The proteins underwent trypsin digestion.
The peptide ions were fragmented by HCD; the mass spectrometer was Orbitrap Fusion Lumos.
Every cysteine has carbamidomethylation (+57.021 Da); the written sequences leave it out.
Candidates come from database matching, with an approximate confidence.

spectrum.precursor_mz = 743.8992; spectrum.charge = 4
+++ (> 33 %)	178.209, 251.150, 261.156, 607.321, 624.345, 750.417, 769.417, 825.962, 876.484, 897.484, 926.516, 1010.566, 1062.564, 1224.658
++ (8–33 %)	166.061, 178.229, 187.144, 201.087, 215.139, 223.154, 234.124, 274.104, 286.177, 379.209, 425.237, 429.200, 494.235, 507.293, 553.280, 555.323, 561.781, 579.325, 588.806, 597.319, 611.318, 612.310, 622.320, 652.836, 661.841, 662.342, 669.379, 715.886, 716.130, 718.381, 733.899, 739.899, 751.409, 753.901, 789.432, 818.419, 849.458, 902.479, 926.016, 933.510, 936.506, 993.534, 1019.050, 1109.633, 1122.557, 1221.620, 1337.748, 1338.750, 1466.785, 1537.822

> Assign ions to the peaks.
int(TL-CO) at 187.144 | int(AE) at 201.087 | int(TL) at 215.139 | a2 at 223.154 | b2 at 251.150 | y2 at 261.156 | int(SGE) at 274.104 | int(TLA) at 286.177 | b3 at 379.209 | b6^2+ at 425.237 | int(AEID) at 429.200 | b4 at 494.235 | y4 at 507.293 | y9^2+ at 555.323 | b9^2+ at 561.781 | a5 at 579.325 | b5 at 607.321 | b10^2+ at 611.318 | y5 at 622.320 | b11-H2O^2+ at 652.836 | b11^2+ at 661.841 | b11^2+ iso1 at 662.342 | y11^2+ at 669.379 | b12^2+ at 718.381 | y12^2+ at 733.899 | y6 at 750.417 | b13^2+ at 753.901 | y13^2+ at 769.417 | y20^3+ at 789.432 | b14^2+ at 818.419 | y14^2+ at 825.962 | b6 at 849.458 | y15^2+ at 876.484 | y7 at 897.484 | y16^2+ at 926.016 | y16^2+ iso1 at 926.516 | y8-NH3 at 993.534 | y8 at 1010.566 | y18^2+ at 1019.050 | y19^2+ at 1062.564 | y9 at 1109.633 | b9 at 1122.557 | b10 at 1221.620 | y10 at 1224.658 | y11 at 1337.748 | y11 iso1 at 1338.750 | y12 at 1466.785 | y13 at 1537.822

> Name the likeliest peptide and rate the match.
LHQDLK(gg)SGEVTLAEIDVIFKDFVNK
Estimated probability: 0.99
Other candidates: none

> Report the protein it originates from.
E3 ubiquitin-protein ligase RNF213 (RNF213, Q63HN8), residues 1289 to 1313.

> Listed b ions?
b2, b3, b4, b5, b6, b9, b10, b11, b12, b13 and b14.

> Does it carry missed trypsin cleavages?
1, C-terminal to K20.

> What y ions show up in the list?
y2, y4, y5, y6, y7, y8, y9, y10, y11, y12, y13, y14, y15, y16, y18, y19 and y20.